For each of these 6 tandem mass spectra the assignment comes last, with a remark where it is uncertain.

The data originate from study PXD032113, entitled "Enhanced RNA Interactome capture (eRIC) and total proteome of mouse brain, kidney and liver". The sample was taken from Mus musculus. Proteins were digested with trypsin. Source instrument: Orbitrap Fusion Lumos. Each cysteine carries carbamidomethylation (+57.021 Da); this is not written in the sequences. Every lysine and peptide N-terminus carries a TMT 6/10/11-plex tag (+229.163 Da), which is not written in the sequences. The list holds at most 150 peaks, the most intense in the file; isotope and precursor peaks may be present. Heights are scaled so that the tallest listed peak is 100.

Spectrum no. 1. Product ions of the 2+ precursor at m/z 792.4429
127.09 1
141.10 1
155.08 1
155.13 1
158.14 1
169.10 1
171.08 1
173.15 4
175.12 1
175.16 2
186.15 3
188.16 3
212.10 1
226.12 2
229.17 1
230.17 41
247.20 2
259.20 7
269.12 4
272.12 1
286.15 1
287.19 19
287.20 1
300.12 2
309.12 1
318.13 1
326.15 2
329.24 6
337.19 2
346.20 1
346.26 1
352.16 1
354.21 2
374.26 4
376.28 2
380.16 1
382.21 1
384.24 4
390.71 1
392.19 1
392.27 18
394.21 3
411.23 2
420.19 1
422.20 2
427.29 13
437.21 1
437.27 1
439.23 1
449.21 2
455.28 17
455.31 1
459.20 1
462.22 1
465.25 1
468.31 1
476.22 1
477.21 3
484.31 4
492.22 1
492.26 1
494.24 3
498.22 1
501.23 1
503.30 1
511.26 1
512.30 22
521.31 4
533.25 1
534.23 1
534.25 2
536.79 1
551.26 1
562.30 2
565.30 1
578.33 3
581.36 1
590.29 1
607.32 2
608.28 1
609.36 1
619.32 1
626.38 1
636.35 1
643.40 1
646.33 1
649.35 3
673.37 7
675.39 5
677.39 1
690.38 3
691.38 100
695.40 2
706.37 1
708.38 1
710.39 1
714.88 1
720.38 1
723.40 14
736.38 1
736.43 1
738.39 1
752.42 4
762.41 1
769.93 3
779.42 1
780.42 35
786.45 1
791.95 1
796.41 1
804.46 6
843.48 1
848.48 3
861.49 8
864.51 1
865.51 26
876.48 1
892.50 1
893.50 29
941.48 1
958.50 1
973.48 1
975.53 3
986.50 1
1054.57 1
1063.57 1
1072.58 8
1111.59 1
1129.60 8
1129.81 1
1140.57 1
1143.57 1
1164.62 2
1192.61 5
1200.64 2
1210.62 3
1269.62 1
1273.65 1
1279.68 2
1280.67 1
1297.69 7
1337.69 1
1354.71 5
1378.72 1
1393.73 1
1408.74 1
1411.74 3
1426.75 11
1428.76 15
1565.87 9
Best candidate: no confident match

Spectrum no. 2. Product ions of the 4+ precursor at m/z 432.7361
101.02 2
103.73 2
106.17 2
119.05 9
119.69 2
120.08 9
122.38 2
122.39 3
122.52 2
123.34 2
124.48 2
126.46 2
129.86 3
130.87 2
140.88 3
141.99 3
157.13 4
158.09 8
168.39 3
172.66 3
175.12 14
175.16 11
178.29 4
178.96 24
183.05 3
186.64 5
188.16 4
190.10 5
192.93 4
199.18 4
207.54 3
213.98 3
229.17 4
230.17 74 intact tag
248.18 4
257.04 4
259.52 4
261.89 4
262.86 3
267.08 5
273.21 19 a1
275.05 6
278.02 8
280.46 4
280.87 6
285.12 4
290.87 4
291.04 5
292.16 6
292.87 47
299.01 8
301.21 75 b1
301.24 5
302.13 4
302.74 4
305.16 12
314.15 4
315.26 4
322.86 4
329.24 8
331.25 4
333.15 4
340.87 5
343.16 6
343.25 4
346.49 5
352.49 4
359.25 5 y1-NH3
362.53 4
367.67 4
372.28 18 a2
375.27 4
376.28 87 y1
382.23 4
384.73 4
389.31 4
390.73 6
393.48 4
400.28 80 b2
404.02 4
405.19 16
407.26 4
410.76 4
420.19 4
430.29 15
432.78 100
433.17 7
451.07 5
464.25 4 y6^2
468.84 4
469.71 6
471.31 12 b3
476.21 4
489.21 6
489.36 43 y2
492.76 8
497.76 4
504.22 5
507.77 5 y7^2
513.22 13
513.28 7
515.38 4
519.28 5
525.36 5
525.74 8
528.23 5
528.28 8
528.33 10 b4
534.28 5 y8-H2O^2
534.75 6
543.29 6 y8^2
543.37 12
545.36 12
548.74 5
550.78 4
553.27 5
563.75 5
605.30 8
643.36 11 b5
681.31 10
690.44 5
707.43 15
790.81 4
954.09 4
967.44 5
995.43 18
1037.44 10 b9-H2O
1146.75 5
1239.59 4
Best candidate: AVAGDASESALLK plus a calcium ion in place of two protons (+37.947 Da), site not determined
Probability correct: 90%

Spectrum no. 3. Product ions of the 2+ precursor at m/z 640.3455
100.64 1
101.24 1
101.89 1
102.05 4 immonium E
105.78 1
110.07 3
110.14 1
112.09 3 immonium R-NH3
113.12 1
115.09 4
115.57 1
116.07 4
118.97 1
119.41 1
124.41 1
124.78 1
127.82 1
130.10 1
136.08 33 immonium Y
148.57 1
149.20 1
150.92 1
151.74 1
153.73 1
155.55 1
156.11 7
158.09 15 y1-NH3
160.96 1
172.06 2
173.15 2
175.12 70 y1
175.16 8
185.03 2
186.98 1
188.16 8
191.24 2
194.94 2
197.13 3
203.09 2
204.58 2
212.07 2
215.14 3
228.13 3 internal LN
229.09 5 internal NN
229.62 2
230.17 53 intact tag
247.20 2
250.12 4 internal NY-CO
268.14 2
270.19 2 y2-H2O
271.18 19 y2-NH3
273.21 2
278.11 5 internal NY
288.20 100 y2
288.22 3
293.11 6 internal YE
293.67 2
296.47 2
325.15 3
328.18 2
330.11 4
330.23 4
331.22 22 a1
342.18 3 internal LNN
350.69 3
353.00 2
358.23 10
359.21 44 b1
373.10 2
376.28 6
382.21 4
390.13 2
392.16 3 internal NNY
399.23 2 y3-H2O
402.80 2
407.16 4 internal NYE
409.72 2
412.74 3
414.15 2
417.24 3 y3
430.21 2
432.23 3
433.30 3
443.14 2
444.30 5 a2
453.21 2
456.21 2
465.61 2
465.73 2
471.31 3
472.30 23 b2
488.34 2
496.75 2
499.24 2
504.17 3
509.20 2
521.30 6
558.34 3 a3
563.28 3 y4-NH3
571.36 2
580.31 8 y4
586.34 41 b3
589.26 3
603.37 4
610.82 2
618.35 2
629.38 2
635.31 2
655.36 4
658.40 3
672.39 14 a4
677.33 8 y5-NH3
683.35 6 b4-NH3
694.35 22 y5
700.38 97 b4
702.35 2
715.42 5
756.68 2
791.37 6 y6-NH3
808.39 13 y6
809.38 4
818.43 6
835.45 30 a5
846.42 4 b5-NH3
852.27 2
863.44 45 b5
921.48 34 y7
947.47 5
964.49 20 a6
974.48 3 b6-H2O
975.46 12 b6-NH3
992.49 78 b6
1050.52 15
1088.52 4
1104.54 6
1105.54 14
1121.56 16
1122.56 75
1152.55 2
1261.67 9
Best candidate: ELNNYEIR
Probability correct: 85%
Runners-up: another sequence or form - 15%
Chemical formula: C53[13C]4H91N14[15N]O18; Monoisotopic mass: 1278.6771 Da; Backbone bonds with an ion: 7 of 7

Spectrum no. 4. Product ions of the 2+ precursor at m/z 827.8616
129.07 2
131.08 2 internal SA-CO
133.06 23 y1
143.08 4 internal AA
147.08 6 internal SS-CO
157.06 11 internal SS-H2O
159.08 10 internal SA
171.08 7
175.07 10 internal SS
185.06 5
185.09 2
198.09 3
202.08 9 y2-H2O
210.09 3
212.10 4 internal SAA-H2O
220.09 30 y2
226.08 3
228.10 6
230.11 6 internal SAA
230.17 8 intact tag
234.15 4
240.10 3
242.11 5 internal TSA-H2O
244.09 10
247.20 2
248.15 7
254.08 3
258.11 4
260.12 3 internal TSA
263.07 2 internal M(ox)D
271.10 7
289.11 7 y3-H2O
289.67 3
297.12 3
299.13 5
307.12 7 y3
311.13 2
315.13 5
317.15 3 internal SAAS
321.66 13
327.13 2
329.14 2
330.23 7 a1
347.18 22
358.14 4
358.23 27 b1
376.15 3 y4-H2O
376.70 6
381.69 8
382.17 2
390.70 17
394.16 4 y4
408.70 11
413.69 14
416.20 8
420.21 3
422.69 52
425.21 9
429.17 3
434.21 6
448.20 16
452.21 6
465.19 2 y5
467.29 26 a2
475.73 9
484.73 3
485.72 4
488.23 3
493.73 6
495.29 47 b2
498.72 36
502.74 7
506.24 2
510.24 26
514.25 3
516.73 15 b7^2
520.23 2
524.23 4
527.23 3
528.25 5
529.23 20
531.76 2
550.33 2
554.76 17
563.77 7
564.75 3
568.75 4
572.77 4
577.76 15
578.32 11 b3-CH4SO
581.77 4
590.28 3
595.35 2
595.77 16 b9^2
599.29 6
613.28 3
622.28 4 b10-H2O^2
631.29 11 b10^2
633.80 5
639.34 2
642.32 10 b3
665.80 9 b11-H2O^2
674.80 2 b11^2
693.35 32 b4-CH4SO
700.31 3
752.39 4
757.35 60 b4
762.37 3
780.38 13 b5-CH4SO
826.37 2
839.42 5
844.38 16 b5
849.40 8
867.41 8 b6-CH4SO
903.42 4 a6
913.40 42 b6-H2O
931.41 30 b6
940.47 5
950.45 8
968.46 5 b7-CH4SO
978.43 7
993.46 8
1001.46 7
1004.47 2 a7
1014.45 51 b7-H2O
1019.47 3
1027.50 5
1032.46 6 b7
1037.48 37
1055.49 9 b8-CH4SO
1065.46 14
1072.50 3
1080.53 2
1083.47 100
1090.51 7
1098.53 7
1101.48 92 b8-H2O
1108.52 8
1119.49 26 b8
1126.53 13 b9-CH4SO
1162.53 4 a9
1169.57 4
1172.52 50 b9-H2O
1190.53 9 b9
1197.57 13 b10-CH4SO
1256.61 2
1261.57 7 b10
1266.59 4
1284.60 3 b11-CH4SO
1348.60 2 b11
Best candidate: QHM(ox)DSSTSAASSSN
Probability correct: 99%
Chemical formula: C60[13C]4H104N19[15N]O29S; Monoisotopic mass: 1653.7103 Da; Backbone bonds with an ion: 13 of 13; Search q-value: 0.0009

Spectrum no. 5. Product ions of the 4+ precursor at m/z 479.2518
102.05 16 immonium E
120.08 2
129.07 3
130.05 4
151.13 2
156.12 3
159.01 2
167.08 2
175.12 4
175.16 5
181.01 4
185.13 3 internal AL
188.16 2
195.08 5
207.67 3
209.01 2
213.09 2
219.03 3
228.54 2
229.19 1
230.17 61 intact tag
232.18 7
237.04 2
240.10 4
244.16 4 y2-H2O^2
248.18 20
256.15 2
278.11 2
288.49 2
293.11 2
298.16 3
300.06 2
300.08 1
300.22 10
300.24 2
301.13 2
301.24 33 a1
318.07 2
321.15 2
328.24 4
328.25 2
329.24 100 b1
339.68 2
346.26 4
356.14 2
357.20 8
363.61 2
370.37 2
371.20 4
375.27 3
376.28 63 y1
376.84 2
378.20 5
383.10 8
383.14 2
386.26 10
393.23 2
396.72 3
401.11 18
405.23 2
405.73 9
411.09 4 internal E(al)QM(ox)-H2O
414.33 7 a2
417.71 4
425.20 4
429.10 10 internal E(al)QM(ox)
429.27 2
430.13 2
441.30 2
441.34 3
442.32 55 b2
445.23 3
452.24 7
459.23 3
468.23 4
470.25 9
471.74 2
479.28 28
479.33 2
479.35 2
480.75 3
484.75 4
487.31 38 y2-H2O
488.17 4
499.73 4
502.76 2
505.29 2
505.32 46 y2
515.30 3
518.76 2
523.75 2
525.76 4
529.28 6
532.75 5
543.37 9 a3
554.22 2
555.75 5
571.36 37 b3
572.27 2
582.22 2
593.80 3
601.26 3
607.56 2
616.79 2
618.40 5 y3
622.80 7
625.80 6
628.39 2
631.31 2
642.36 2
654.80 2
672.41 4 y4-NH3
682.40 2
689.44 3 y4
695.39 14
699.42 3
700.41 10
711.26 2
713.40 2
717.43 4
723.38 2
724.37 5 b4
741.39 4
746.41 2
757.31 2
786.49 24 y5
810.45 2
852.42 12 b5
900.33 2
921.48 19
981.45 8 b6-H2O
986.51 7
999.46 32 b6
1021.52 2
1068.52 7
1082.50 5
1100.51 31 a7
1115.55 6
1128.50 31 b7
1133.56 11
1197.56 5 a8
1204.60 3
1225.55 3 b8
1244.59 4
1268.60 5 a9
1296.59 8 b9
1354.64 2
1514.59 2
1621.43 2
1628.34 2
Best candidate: VIEEQM(ox)EPALEK with an aluminium ion in place of three protons (+23.958 Da); the site is not settled
Probability correct: 90%

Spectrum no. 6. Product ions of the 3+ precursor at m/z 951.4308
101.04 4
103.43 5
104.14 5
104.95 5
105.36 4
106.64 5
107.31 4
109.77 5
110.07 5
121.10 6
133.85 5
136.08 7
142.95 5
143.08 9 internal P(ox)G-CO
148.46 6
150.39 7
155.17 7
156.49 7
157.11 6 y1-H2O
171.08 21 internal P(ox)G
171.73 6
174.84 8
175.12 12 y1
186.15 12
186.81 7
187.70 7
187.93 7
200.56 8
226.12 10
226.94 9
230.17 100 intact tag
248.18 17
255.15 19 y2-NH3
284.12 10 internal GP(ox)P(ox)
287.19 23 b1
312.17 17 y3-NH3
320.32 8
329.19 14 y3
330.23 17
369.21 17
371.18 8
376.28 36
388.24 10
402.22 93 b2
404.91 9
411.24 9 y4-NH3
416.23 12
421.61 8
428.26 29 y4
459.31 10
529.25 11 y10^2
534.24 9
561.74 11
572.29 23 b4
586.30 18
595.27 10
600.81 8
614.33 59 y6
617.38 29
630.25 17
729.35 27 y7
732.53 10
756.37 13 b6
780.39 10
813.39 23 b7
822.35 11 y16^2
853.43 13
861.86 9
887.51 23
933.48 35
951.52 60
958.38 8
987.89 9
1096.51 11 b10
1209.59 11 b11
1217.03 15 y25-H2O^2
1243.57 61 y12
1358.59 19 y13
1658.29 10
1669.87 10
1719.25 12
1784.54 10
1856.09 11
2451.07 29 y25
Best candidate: GDP(ox)GPSGP(ox)P(ox)GIP(ox)GDDGERGDDGEVGPR
Probability correct: 75%
Runners-up: another sequence or form - 25%